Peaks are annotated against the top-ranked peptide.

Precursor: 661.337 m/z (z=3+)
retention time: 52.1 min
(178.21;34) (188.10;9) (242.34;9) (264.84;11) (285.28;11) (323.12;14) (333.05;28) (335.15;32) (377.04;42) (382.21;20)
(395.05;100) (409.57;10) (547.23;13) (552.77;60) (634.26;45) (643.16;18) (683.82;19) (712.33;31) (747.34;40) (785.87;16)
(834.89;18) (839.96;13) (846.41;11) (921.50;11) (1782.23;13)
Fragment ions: 634.26 [y5+], 747.34 [y6+], 335.15 [y2+], 547.23 [y4+], 846.41 [y7+], 188.10 [a2+]
Match: NTPVVSAPLEQVLSPDC(+57.02)R (confidence 90%)
Theoretical neutral mass: 1980.9939 Da; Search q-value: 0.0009; Source protein: Integral membrane indolylacetylinositol arabinosyltransferase EmbC (embC, I7FMU5); Position in protein: 122-139; Organism: Mycolicibacterium smegmatis; Measured neutral mass: 1980.989 Da

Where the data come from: Species sampled: Mycolicibacterium smegmatis. Sample conditions: material: cells; genotype: CarD-FLAG; treatment: anhydrotetracycline induction; dose: 1 ng/mL anhydrotetracycline; time: stationary phase (24 h); medium: Middlebrook 7H9 with 0.2% glycerol and 0.05% Tween 80; extract: anti-FLAG immunoprecipitation eluate. The protease used was trypsin. Instrument: Orbitrap Fusion Lumos; fragmentation: HCD.